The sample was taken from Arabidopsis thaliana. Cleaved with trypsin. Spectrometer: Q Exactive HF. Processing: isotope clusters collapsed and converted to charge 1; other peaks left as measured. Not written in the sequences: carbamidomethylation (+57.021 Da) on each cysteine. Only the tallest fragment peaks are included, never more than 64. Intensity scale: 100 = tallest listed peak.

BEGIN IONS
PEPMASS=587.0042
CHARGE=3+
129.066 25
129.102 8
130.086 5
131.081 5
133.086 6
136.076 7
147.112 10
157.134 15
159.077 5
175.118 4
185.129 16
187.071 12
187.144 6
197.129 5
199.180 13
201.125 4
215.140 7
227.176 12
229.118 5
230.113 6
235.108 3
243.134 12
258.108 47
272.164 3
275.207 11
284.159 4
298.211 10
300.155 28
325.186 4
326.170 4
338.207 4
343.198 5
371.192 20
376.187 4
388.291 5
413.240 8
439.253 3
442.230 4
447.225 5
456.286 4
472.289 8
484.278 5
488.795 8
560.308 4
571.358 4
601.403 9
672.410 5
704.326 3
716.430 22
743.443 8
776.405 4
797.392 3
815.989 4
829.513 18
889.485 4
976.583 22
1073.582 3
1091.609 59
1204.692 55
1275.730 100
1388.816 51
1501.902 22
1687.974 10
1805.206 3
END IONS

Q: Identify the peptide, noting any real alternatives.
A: AGELIALDFIDNVIKK
Probability correct: 99%

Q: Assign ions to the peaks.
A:
147.112	y1 +K
275.207	y2 +K
388.291	y3 +I
601.403	y5 +NV
716.430	y6 +D
829.513	y7 +I
976.583	y8 +F
488.795	y8(2+)
1091.609	y9 +D
1204.692	y10 +L
1275.730	y11 +A
1388.816	y12 +I
1501.902	y13 +L
1687.974	y15 +GE
129.066	b2 +AG
258.108	b3 +E
371.192	b4 +L
484.278	b5 +I
129.102	y1-H2O
130.086	y1-NH3
230.113	a3
343.198	a4
157.134	internal IA-CO
159.077	internal GE-CO
185.129	internal IA
187.071	internal GE
199.180	internal LI-CO
201.125	internal LD-CO
215.140	internal EL-CO
227.176	internal LI
229.118	internal LD
243.134	internal EL
298.211	internal LIA
300.155	internal GEL
376.187	internal LDF
413.240	internal GELI
442.230	internal IDNV
447.225	internal ALDF

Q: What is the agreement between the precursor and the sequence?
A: Compared with the calculated m/z (587.0049), the error amounts to -1.1 ppm.